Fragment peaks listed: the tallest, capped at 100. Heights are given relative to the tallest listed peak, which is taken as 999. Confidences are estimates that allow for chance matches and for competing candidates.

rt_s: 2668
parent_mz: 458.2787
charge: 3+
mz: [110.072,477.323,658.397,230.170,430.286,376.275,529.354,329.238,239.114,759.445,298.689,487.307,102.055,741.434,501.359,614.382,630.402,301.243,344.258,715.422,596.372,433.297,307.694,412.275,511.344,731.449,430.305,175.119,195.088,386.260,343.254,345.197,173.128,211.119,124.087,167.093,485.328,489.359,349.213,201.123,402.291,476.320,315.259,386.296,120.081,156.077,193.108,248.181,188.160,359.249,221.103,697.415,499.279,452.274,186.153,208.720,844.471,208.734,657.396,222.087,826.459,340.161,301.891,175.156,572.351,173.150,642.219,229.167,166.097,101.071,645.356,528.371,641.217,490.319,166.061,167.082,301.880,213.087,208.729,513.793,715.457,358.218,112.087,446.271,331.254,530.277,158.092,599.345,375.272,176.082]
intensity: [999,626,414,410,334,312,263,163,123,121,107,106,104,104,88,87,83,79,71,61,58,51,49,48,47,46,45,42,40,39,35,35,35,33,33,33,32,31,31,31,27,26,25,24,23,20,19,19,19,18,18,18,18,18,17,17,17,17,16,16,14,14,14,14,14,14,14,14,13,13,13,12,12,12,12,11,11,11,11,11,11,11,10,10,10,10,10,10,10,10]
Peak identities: 102.055 is imm E, 110.072 is imm H, 173.128 is internal TV-CO, 201.123 is internal TV, 211.119 is internal TH-CO, 221.103 is internal TH-H2O, 230.170 is cleaved tag, 239.114 is internal TH, 298.689 is y3-H2O^2, 301.243 is a1, 307.694 is y3^2, 329.238 is b1, 340.161 is internal THT, 349.213 is y4-H2O^2, 358.218 is y4^2, 359.249 is y1-NH3, 376.275 is y1, 402.291 is a2, 412.275 is b2-H2O, 430.286 is b2, 452.274 is p-H2O^3, 477.323 is y2, 499.279 is b7^2, 501.359 is a3, 511.344 is b3-H2O, 513.793 is y7-H2O^2, 529.354 is b3, 596.372 is y3-H2O, 614.382 is y3, 630.402 is a4, 658.397 is b4, 697.415 is y4-H2O, 731.449 is a5, 741.434 is b5-H2O, 759.445 is b5, 826.459 is y5-H2O, 844.471 is y5
Likeliest peptide: [TMT6plex]-VTVETHTK[TMT6plex] - high
Modifications: a TMT 6/10/11-plex tag on the N-terminus and a TMT 6/10/11-plex tag on K8 | Molecular formula: C55[13C]8H107N13[15N]2O18 | Monoisotopic mass: 1371.8128 Da | Intensity explained: 80% | Cleavages seen: 7 of 7

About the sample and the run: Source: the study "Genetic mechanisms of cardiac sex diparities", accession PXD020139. Taxon: Mus musculus. Experimental condition: material: heart; mixed conditions: sexes and strains or genotypes in one TMT set; fraction: 3. Protease: trypsin. How were the spectra acquired? On Q Exactive HF, using HCD.